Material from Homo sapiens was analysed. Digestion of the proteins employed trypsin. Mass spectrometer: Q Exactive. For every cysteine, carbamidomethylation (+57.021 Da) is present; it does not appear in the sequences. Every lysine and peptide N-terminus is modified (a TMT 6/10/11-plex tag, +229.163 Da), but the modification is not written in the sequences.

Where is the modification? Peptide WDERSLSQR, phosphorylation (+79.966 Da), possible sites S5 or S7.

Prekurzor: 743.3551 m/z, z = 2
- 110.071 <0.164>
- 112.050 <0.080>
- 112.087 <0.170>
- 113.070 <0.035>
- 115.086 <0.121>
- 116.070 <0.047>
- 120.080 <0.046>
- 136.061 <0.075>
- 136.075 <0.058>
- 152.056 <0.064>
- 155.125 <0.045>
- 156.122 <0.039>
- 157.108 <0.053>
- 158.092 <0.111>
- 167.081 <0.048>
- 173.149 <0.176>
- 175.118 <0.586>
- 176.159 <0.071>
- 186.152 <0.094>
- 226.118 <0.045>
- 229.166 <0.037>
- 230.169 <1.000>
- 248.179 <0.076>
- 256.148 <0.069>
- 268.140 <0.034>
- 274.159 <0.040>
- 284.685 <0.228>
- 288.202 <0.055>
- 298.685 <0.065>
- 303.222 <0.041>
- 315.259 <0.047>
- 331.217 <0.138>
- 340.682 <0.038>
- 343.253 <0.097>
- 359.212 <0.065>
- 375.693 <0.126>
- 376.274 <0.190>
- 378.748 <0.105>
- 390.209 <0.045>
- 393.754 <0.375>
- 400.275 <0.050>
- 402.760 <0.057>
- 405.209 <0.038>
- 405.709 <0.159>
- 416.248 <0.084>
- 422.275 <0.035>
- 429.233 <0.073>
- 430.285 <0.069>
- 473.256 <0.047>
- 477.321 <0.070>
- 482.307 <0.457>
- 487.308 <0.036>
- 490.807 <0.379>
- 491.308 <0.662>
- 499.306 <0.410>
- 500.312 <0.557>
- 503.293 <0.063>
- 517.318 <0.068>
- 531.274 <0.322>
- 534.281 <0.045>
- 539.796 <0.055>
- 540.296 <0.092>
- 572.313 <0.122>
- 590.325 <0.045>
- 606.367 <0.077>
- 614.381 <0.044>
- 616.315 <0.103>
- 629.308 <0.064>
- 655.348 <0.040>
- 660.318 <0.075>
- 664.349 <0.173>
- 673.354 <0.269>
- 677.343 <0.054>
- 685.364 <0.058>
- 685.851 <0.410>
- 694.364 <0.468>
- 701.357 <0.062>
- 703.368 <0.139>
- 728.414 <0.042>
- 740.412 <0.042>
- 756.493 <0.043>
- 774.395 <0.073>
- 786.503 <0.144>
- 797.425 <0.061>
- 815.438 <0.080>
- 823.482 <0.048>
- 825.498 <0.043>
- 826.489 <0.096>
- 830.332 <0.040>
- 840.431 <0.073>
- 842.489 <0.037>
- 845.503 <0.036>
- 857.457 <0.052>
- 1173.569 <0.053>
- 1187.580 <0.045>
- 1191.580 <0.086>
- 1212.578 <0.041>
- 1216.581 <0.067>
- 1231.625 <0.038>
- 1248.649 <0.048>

What is seen for y3 at 390.209 and y4 at 503.293 fits S5 and does not fit S7. The peptide is WDERS(+79.97)LSQR, with the modification on S5.

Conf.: almost certain
Annotated peaks:
112.087 imm R-NH3
157.108 y1-H2O
158.092 y1-NH3
175.118 y1
230.169 cleaved tag
390.209 y3
416.248 b1
429.233 y7-H3PO4++
503.293 y4
531.274 b2
572.313 y5-H3PO4
660.318 b3
694.364 prec-H3PO4++
728.414 y6-H3PO4
857.457 y7-H3PO4